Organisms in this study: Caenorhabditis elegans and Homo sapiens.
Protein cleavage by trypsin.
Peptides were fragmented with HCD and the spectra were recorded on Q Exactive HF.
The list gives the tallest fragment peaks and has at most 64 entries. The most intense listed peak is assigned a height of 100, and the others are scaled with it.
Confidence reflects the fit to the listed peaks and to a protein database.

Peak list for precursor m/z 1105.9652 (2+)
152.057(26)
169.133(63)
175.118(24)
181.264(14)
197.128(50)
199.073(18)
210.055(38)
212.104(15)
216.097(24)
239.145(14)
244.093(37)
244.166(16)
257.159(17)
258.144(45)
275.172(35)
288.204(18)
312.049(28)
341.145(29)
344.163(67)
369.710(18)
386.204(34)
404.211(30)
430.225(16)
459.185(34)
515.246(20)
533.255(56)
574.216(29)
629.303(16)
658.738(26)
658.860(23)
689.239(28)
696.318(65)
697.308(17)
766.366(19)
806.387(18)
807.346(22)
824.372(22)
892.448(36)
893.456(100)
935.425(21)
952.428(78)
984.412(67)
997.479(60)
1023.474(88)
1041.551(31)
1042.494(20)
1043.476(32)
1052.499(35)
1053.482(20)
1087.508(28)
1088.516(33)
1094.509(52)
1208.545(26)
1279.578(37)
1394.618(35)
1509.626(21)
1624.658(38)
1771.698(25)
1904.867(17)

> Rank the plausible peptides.
NEPVM(+15.99)DDDANAAQQYEEQK, near certain, 99%

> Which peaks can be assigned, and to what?
275.17 y2 | 404.21 y3 | 533.26 y4 | 696.32 y5 | 824.37 y6 | 952.43 y7 | 1023.47 y8 | 1094.51 y9 | 1208.55 y10 | 1279.58 y11 | 1394.62 y12 | 1509.63 y13 | 1624.66 y14 | 1771.70 y15 | 984.41 y17++ | 244.09 b2 | 341.15 b3 | 257.16 y2-H2O | 258.14 y2-NH3 | 386.20 y3-H2O | 515.25 y4-H2O | 807.35 y6-NH3 | 935.43 y7-NH3 | 216.10 a2 | 169.13 int PV-CO | 197.13 int PV | 344.16 int PVM(+15.99) | 459.19 int PVM(+15.99)D | 574.22 int PVM(+15.99)DD | 689.24 int PVM(+15.99)DDD

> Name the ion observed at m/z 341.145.
m/z: 341.145 | Ion: b3 | Description: the first 3 residues (NEP), charge 1+

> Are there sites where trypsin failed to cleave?
None were missed.

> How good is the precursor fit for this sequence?
Taking 1105.9608 as the calculated m/z, the error equals +4.0 ppm.

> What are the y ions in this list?
y2, y3, y4, y5, y6, y7, y8, y9, y10, y11, y12, y13, y14, y15 and y17.